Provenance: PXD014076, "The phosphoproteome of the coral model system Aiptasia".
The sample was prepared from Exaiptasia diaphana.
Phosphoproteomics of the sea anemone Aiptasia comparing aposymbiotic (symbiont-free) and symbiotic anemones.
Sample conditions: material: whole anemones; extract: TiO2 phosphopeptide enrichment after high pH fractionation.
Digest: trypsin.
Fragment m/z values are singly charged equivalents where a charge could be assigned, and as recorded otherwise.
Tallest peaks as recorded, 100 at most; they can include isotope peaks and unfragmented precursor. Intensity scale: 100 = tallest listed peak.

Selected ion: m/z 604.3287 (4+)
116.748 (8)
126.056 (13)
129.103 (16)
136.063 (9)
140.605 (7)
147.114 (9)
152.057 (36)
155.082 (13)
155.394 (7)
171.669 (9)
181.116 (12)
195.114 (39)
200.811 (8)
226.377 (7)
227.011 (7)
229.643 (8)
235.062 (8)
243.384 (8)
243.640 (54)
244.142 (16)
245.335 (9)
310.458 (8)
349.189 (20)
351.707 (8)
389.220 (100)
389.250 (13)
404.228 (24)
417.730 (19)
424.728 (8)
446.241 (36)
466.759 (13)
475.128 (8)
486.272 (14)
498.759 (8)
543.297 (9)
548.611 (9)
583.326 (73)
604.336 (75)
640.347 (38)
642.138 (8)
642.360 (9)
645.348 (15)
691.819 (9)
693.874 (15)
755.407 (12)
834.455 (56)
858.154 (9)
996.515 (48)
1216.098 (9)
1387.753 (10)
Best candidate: PPPPPPPPGPPPPPVPSGPPGN[Deamidated]NKK
Estimated confidence: 80%
Other contenders: PPPPPPPPGPPPPPVPSGPPGNN[Deamidated]KK, 5%
These differ only in where the modification sits.
Protein: WH2 domain-containing protein (A0A913Y2D7)
Ions assigned (top candidate): 147.11 (y1); 389.25 (y3); 755.41 (y7); 996.52 (y10); 498.76 (y10^2+); 645.35 (y13^2+); 693.87 (y14^2+); 195.11 (b2); 389.22 (b4); 486.27 (b5); 583.33 (b6); 834.46 (b9); 129.10 (y1-H2O); 155.08 (int(PG)); 349.19 (int(PPPG)); 446.24 (int(PPPPG)); 543.30 (int(PPPPPG))